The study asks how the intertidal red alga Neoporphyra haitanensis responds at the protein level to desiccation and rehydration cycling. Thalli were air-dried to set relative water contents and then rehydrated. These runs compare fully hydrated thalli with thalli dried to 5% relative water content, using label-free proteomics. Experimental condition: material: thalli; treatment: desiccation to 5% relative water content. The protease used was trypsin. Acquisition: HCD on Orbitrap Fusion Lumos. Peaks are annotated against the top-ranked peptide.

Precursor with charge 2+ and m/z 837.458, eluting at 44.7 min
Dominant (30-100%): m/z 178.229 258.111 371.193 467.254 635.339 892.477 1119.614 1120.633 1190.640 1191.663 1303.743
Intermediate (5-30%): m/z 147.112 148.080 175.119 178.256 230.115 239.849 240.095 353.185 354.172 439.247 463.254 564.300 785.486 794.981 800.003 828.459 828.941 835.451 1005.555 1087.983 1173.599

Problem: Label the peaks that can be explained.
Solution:
147.112	y1
463.254	y5
564.300	y6
635.339	y7
835.451	y9
892.477	y10
1005.555	y11
1119.614	y12
1190.640	y13
1303.743	y14
258.111	b2
371.193	b3
1173.599	y13-17
240.095	b2-18
353.185	b3-18
354.172	b3-17
467.254	b4-17
230.115	a2
828.459	precursor-18^2
828.941	precursor-17^2

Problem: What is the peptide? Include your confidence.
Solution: QELIANLGSIATSGTAK
Assignment confidence: confident
Runners-up: none in contention

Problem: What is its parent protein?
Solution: Uncharacterized protein (I4F81_006312, A0ACC3C1M2, Pyropia yezoensis), residues 163 to 179.

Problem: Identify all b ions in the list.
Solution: b2 and b3.